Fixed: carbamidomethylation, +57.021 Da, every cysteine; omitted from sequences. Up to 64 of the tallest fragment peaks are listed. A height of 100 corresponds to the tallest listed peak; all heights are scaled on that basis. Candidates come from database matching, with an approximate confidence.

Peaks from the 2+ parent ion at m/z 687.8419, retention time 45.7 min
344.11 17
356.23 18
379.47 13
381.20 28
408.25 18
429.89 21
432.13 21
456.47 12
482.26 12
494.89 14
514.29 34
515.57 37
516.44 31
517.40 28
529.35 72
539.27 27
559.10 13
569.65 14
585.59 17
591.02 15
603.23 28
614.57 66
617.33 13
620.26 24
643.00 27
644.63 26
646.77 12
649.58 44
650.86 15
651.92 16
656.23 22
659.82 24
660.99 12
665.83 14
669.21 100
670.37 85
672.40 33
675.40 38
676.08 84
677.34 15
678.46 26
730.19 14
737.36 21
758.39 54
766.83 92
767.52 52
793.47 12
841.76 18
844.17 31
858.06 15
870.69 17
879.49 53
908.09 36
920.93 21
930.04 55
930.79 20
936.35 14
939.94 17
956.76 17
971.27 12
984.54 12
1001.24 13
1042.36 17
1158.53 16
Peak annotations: 758.39 -> y6, 617.33 -> b5, 730.19 -> b6 +L, 1042.36 -> b9 +QLA, 356.23 -> b3-18
Candidate sequences: {"IMENELQLAQW": 0.40}
Measured neutral mass: 1373.669 Da

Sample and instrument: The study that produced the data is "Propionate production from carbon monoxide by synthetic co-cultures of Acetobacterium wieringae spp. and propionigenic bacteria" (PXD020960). The study covers Acetobacterium wieringae and Anaerotignum neopropionicum DSM 3847. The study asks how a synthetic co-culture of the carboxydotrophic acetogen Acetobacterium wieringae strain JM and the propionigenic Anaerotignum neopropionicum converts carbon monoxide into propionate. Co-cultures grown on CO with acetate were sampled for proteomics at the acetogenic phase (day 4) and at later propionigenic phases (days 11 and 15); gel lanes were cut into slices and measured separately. Experimental condition: strain: Acetobacterium wieringae strain JM + Anaerotignum neopropionicum DSM 3847; material: cell pellet; treatment: carbon monoxide with 20 mM acetate; medium: basal medium with 1 mM formate, 0.1 g/L yeast extract, 20 mM acetate, CO/N2/CO2 (50:30:20) headspace; time: day 15; extract: SDS lysate, in-gel trypsin digest; fraction: gel slice 3. Proteolysis was carried out with trypsin. Spectra were acquired by CID fragmentation; the instrument was LTQ Orbitrap. Fragment m/z values are accurate only to about 0.5.